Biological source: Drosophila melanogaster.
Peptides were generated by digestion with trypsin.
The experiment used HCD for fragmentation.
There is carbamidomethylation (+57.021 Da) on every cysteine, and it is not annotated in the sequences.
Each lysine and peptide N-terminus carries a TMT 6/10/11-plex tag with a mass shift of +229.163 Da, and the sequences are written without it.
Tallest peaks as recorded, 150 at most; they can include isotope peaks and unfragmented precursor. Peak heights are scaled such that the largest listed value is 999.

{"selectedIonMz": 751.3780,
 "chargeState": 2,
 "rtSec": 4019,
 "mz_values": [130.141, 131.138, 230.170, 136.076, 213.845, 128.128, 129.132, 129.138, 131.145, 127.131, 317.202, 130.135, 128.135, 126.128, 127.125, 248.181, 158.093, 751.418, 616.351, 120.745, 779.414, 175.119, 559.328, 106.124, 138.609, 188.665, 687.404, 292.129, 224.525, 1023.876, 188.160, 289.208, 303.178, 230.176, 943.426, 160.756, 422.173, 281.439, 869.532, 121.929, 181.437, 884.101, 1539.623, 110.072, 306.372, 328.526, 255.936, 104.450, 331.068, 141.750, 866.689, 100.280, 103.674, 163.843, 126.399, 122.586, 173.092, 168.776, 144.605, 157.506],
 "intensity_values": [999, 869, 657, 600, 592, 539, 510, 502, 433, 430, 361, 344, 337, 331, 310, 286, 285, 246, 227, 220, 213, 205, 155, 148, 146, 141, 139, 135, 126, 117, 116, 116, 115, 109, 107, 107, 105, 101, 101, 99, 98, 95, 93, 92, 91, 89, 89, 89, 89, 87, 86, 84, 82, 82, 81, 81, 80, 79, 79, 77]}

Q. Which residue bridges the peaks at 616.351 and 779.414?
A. They sit 163.063 apart, and that matches tyrosine (Y) (residue mass 163.063).

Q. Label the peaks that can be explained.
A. y_1 +R at 175.119, y_3 +AG at 303.178, y_8 at 943.426, b_1 +S at 317.202, b_3 +IE at 559.328, b_4 +G at 616.351, b_5 +Y at 779.414, y_1-NH3 at 158.093, a_1 at 289.208, a_5 at 751.418, Imm-Y at 136.076, tag ion at 230.170, tag reporter at 126.128, tag reporter at 127.125, tag reporter at 127.131, tag reporter at 128.128, tag reporter at 128.135, tag reporter at 129.132, tag reporter at 129.138, tag reporter at 130.135, tag reporter at 130.141, tag reporter at 131.138, tag reporter at 131.145

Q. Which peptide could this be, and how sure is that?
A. SIEGYYQEAGR
Est. probability: 0.99

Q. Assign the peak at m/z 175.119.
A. The peak at m/z 175.119 comes from y_1, that is, the last residue (R), charge 1+.

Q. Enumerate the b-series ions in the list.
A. b1, b3, b4 and b5.

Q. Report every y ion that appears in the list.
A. y1, y3 and y8.

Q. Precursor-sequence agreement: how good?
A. Against the calculated m/z of 751.3779, the error is +0.2 ppm.